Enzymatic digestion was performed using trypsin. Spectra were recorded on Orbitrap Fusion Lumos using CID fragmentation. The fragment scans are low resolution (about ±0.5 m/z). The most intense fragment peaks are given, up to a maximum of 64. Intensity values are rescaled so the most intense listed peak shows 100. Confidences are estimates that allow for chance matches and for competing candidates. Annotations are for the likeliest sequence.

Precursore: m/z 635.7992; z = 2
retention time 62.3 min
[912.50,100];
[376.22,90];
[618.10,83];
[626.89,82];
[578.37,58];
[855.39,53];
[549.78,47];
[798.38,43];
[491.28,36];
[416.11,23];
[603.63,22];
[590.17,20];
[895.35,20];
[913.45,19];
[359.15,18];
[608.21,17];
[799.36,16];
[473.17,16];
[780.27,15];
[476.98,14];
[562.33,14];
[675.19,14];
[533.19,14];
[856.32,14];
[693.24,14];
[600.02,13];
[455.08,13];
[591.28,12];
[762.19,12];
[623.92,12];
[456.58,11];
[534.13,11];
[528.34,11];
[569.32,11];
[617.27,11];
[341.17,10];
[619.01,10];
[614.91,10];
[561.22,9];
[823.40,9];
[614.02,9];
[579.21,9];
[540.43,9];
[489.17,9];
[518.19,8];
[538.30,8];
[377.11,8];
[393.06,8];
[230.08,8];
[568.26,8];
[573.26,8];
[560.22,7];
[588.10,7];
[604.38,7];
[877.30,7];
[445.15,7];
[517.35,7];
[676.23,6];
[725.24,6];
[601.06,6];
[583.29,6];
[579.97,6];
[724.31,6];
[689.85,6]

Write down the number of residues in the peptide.
10 residues.

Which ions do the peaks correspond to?
y(1)	376.22
y(2)	491.28
y(5)	798.38
y(6)	855.39
y(7)	912.50
y(8)++	549.78
b(3)	359.15
b(4)	416.11
b(5)	473.17
b(7)	693.24
b(8)	780.27
b(9)	895.35
y(3)-H2O	560.22
b(3)-H2O	341.17
b(5)-H2O	455.08
b(7)-H2O	675.19
b(8)-H2O	762.19
b(9)-H2O	877.30
a(5)	445.15
a(6)	608.21
y(3) or y(9)++	578.37
precursor-H2O++	626.89
y(1) isotope	377.11
y(5) isotope	799.36
y(6) isotope	856.32
y(7) isotope	913.45

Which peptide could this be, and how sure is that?
  DGWGGYGSDK[TMT6plex] (confidence 0.99)